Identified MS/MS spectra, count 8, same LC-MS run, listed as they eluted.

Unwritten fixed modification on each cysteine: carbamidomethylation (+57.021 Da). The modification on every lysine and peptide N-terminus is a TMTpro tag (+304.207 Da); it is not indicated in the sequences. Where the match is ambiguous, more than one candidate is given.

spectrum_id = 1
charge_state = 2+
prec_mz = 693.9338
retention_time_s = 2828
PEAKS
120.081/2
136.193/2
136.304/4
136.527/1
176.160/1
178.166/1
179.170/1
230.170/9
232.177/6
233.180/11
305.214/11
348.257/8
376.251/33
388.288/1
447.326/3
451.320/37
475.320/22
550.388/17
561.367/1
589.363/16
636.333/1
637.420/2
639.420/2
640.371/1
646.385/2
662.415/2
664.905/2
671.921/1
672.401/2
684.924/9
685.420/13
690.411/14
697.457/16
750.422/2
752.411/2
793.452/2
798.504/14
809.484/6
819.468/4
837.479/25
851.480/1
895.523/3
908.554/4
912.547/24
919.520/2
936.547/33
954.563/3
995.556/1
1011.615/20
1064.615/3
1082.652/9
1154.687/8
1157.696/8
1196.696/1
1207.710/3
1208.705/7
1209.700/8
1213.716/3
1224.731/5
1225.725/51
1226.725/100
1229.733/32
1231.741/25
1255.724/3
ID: AVNTFVK (0.99)
Precursor mass error: +0.2 ppm; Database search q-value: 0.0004
Fragment assignments: {"imm(F)": 120.081, "whole tag": 305.214, "a1": 348.257, "b1": 376.251, "a2": 447.326, "y1": 451.320, "b2": 475.320, "y2": 550.388, "a3": 561.367, "b3": 589.363, "a4": 662.415, "b4-H2O": 672.401, "parent-H2O²⁺": 684.924, "parent-NH3²⁺": 685.420, "b4": 690.411, "y3": 697.457, "y4": 798.504, "a5": 809.484, "b5-H2O": 819.468, "b5": 837.479, "y5-NH3": 895.523, "a6": 908.554, "y5": 912.547, "b6-NH3": 919.520, "b6": 936.547, "y6": 1011.615}

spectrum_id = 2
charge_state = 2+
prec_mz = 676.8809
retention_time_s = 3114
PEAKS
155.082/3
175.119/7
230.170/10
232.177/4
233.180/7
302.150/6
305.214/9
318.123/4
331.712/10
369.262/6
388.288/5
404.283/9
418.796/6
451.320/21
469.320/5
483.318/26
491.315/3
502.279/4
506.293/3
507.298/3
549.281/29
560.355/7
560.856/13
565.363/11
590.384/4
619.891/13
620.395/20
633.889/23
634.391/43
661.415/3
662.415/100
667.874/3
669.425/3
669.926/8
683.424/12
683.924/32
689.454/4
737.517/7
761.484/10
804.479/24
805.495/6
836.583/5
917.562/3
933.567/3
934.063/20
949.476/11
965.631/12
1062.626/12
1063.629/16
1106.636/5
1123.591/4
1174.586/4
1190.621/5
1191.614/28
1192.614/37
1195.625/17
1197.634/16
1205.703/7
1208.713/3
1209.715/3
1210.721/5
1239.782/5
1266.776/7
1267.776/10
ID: VSVVDLTCR (0.90)
Precursor mass error: +1.3 ppm; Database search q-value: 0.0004
Fragment assignments: {"y1": 175.119, "whole tag": 305.214, "y2-NH3": 318.123, "b1": 404.283, "b2": 491.315, "y4": 549.281, "b3": 590.384, "parent-H2O²⁺": 667.874, "b4": 689.454, "b5": 804.479, "b6": 917.562, "y8": 949.476}

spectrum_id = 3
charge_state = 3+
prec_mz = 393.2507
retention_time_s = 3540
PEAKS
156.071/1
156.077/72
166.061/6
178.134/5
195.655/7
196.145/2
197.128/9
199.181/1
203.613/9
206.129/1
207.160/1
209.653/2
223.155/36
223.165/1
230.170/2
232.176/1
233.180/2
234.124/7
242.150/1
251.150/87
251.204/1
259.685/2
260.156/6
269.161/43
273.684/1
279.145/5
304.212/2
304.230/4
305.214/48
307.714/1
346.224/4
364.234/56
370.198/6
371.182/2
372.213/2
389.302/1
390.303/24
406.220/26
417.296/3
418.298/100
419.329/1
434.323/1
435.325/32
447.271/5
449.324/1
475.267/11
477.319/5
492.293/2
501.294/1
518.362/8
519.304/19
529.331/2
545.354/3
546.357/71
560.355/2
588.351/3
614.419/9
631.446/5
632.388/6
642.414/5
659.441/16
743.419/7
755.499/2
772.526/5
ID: LQILHIH (0.99)
Precursor mass error: -0.1 ppm; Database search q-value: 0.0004
Fragment assignments: {"y1": 156.077, "y3²⁺": 203.613, "internal QI": 242.150, "y2-H2O": 251.150, "y4²⁺": 260.156, "y2": 269.161, "whole tag": 305.214, "internal ILH": 364.234, "y6-NH3²⁺": 372.213, "a1": 390.303, "y3": 406.220, "b1": 418.298, "internal ILHI": 477.319, "internal QILH": 492.293, "y4-H2O": 501.294, "a2": 518.362, "y4": 519.304, "b2-NH3": 529.331, "b2": 546.357, "a3": 631.446, "y5": 632.388, "b3-NH3": 642.414, "b3": 659.441, "y6-NH3": 743.419, "b4-NH3": 755.499, "b4": 772.526}

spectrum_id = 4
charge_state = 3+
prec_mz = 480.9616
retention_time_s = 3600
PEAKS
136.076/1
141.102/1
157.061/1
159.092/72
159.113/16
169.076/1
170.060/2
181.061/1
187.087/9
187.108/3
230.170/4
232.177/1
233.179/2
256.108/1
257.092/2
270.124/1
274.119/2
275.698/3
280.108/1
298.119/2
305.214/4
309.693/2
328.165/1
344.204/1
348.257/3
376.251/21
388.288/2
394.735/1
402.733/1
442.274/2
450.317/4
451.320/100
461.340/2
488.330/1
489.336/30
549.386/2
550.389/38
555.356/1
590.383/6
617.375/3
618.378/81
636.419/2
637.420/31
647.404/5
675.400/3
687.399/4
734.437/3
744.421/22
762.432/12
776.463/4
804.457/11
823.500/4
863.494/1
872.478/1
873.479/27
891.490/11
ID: AIEWSVK (0.99)
Precursor mass error: -0.3 ppm; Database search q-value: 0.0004
Fragment assignments: {"imm(W)": 159.092, "internal SV-CO": 159.113, "internal SV": 187.108, "internal WS-H2O": 256.108, "internal WS": 274.119, "y2²⁺": 275.698, "whole tag": 305.214, "a1": 348.257, "b1": 376.251, "y1": 451.320, "a2": 461.340, "b2": 489.336, "y2": 550.389, "a3": 590.383, "b3": 618.378, "y3": 637.420, "a4": 776.463, "b4": 804.457, "y4": 823.500, "a5": 863.494, "b5-H2O": 873.479, "b5": 891.490}

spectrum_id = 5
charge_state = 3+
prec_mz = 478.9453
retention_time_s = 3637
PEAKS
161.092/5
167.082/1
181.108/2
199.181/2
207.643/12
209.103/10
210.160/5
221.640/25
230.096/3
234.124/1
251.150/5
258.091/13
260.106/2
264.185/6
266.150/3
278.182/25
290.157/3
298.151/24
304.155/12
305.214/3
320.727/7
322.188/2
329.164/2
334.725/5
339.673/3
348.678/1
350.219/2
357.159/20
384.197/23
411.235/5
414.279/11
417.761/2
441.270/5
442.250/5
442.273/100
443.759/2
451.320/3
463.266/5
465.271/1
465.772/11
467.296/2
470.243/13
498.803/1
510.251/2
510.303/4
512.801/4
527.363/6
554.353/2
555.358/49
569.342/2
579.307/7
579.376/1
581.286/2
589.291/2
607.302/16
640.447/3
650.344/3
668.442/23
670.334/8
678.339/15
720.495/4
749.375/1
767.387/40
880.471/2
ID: HLLPCVIHAA (0.99)
Precursor mass error: +0.2 ppm; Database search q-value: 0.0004
Fragment assignments: {"y2": 161.092, "internal HA-CO": 181.108, "internal HA": 209.103, "b1²⁺": 221.640, "internal PC-CO": 230.096, "internal IH": 251.150, "internal PC": 258.091, "internal CV": 260.106, "b2²⁺": 278.182, "y3": 298.151, "whole tag": 305.214, "internal IHA": 322.188, "b3²⁺": 334.725, "internal VIH": 350.219, "internal PCV": 357.159, "y7²⁺": 384.197, "y4": 411.235, "a1": 414.279, "b1": 442.273, "b5²⁺": 463.266, "internal LPCV": 470.243, "internal CVIH": 510.251, "y5": 510.303, "b6²⁺": 512.801, "a2": 527.363, "b2": 555.358, "b7²⁺": 569.342, "internal PCVIH": 607.302, "a3": 640.447, "b3": 668.442, "y6": 670.334, "internal PCVIHA": 678.339, "y7": 767.387, "y8": 880.471}

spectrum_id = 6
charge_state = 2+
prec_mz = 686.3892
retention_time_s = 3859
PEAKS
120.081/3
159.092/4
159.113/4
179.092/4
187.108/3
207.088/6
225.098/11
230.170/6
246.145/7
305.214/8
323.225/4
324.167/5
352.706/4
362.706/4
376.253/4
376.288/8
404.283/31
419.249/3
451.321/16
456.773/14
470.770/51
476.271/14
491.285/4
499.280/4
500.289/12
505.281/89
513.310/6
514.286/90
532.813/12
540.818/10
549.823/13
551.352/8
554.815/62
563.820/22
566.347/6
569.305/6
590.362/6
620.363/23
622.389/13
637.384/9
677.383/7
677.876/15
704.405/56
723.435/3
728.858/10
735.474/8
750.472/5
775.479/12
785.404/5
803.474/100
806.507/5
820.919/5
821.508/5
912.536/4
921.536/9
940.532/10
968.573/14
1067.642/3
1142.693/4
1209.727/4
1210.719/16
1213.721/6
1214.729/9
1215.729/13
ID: VWNVHSVLN (0.99)
Precursor mass error: +0.5 ppm; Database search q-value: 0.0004
Fragment assignments: {"imm(W)": 159.092, "internal SV-CO": 159.113, "internal SV": 187.108, "internal HS-H2O": 207.088, "internal HS": 225.098, "y2": 246.145, "whole tag": 305.214, "internal VHS": 324.167, "a1": 376.288, "b1": 404.283, "b5²⁺": 470.770, "b6-H2O²⁺": 505.281, "b6²⁺": 514.286, "b7-H2O²⁺": 554.815, "b7²⁺": 563.820, "y5": 569.305, "b2": 590.362, "b8²⁺": 620.363, "parent-H2O²⁺": 677.383, "parent-NH3²⁺": 677.876, "b3": 704.405, "a4": 775.479, "b4": 803.474, "a5": 912.536, "b5": 940.532}

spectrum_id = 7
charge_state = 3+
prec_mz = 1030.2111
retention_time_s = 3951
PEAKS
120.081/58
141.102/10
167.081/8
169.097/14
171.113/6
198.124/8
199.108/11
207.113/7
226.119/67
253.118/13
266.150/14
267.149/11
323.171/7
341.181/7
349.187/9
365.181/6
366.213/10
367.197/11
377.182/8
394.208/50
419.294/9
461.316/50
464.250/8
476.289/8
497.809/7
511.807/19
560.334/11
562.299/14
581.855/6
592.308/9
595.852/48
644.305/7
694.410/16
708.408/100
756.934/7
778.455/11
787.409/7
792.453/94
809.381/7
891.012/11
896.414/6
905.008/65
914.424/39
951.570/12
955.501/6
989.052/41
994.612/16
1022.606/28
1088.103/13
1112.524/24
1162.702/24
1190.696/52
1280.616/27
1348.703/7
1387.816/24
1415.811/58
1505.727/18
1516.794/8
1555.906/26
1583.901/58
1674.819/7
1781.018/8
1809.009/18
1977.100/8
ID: RPPPAQAPAPQPAPQPAPTPSVGSSFFS (0.90)
Precursor mass error: +0.4 ppm; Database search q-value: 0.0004
Fragment assignments: {"imm(F)": 120.081, "internal PA-CO": 141.102, "internal PA": 169.097, "internal PT-CO": 171.113, "internal PQ-CO": 198.124, "internal PT": 199.108, "internal PQ": 226.119, "y2": 253.118, "internal PPA": 266.150, "internal PQP": 323.171, "internal PSVG": 341.181, "internal PAPT": 367.197, "internal PPAQ": 394.208, "b1": 461.316, "internal PAPTP": 464.250, "b6²⁺": 476.289, "b7²⁺": 511.807, "b8²⁺": 560.334, "internal PPPAQA": 562.299, "internal PQPAPT": 592.308, "b9²⁺": 595.852, "b11²⁺": 708.408, "b12²⁺": 756.934, "b13²⁺": 792.453, "y9-H2O": 896.414, "b15²⁺": 905.008, "y9": 914.424, "b6": 951.570, "b17²⁺": 989.052, "a7": 994.612, "b7": 1022.606, "b19²⁺": 1088.103, "y11": 1112.524, "a9": 1162.702, "b9": 1190.696, "y13": 1280.616, "a11": 1387.816, "b11": 1415.811, "y15": 1505.727, "a13": 1555.906, "b13": 1583.901, "a15": 1781.018, "b15": 1809.009, "b17": 1977.100}

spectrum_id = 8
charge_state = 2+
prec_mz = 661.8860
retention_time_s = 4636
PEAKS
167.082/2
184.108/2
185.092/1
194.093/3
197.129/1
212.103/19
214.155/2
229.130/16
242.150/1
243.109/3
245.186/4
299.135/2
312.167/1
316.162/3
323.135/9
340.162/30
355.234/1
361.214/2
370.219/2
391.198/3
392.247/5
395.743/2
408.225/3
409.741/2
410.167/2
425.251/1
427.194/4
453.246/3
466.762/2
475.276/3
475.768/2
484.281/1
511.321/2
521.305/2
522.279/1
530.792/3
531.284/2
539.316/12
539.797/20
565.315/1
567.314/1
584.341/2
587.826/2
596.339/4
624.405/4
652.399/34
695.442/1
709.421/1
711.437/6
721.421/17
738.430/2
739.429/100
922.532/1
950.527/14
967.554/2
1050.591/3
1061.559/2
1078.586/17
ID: SFLSPNQIL (0.99)
Precursor mass error: +0.6 ppm; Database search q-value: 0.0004
Fragment assignments: {"internal SP-H2O": 167.082, "internal PN-CO": 184.108, "internal SP": 185.092, "internal PN": 212.103, "internal QI-CO": 214.155, "internal QI": 242.150, "internal NQ": 243.109, "y2": 245.186, "internal SPN": 299.135, "internal PNQ": 340.162, "y3-H2O": 355.234, "b1": 392.247, "internal SPNQ": 427.194, "internal PNQI": 453.246, "a2": 511.321, "b2-H2O": 521.305, "b2": 539.316, "y5-NH3": 567.314, "y5": 584.341, "a3": 624.405, "b3": 652.399, "a4": 711.437, "b4-H2O": 721.421, "b4": 739.429, "a6": 922.532, "b6": 950.527, "a7": 1050.591, "b7-NH3": 1061.559, "b7": 1078.586}

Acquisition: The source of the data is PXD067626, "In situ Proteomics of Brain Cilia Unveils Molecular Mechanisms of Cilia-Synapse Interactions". The sample was obtained from Mus musculus. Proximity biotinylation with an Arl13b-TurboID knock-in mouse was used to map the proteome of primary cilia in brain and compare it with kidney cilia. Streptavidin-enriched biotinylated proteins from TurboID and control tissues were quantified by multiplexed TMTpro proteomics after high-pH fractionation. Sample conditions: extract: streptavidin-enriched biotinylated proteins; fraction: fraction 9. Protease used: trypsin. Fragmented using HCD.